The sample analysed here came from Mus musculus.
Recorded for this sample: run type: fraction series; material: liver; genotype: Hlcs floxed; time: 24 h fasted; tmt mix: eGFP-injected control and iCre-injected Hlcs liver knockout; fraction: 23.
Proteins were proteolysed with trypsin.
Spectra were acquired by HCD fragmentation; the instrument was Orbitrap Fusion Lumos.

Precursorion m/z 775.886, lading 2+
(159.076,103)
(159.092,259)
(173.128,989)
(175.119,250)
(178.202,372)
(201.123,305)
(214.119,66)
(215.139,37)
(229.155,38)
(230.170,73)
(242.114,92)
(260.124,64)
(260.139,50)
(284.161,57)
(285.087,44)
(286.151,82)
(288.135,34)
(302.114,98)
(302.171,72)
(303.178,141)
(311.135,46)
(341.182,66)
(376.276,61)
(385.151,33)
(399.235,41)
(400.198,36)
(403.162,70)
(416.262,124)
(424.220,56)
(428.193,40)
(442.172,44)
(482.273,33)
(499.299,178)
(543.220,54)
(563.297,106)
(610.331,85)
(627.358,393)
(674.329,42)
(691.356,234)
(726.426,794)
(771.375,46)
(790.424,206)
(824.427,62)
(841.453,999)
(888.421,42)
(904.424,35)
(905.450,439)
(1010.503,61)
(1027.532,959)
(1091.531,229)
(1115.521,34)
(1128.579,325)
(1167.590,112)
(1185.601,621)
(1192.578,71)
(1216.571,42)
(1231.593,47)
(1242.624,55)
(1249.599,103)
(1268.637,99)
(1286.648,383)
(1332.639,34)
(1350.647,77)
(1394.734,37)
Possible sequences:
* SLTGTWDVQM(+15.99)LQR, very high, 99%
Calculated mass: 1549.7559 Da
Share of listed intensity explained: 82%
Cleavages seen: 11 of 12
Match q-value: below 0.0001
Source protein: Epididymis-specific alpha-mannosidase (Man2b2, O54782)
Location: 964-976
Species: Mus musculus
Precursor neutral mass: 1549.757 Da
Annotation: y1 = 175.119; y2 = 303.178; y3 = 416.262; y4 = 563.297; y5 = 691.356; y6 = 790.424; y7 = 905.450; y8 = 1091.531; y9 = 1192.578; y10 = 1249.599; y11 = 1350.647; b2 = 201.123; b3 = 302.171; y2-NH3 = 286.151; y3-NH3 = 399.235; y4-CH4SO = 499.299; y5-CH4SO = 627.358; y5-NH3 = 674.329; y6-CH4SO = 726.426; y7-CH4SO = 841.453; y7-NH3 = 888.421; y8-CH4SO = 1027.532; y9-CH4SO = 1128.579; y10-CH4SO = 1185.601; y10-H2O = 1231.593; y11-CH4SO = 1286.648; y11-H2O = 1332.639; b3-H2O = 284.161; b4-H2O = 341.182; a2 = 173.128; int TGT-H2O = 242.114; int TGT = 260.124; int TWD-H2O = 385.151; int TWD = 403.162; imm. W = 159.092